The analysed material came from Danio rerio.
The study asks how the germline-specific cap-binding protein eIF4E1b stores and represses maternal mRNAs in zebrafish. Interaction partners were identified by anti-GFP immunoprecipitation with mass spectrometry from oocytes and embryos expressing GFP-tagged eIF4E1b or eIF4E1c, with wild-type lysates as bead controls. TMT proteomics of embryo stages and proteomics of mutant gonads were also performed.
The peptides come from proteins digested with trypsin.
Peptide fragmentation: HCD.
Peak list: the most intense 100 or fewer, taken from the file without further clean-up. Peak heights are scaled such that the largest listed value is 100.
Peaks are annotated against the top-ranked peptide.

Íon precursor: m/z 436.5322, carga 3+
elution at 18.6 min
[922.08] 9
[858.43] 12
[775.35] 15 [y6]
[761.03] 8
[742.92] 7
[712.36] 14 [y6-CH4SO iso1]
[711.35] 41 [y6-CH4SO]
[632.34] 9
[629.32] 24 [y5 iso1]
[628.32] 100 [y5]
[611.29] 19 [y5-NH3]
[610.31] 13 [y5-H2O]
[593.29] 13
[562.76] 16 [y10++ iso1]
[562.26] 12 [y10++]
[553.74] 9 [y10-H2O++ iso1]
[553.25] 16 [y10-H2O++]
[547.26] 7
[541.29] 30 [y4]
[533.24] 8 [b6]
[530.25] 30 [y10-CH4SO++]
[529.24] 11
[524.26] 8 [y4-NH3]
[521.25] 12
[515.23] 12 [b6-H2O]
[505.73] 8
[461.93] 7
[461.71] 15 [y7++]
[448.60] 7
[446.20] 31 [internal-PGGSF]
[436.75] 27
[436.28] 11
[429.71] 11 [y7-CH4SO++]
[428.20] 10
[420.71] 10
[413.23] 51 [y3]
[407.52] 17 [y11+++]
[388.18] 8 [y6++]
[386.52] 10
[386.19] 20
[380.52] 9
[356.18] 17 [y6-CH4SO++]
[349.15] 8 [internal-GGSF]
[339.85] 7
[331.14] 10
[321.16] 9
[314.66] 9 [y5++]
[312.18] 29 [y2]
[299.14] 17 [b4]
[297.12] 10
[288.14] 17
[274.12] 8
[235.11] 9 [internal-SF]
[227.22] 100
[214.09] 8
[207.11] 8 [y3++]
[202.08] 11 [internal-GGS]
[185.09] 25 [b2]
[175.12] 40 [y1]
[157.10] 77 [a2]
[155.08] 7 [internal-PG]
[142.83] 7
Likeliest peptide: SPGGSFM[Oxidation]SQTHR
Probability: 99%
Modifications: oxidation on M7
Calculated mass: 1306.5724 Da
Matched intensity: 66%
Backbone bonds with an ion: 10 of 11
Protein: Caprin-2 (caprin2, Q5RJ80)
Measured neutral mass: 1306.575 Da
Order not fixed by the main ion series: none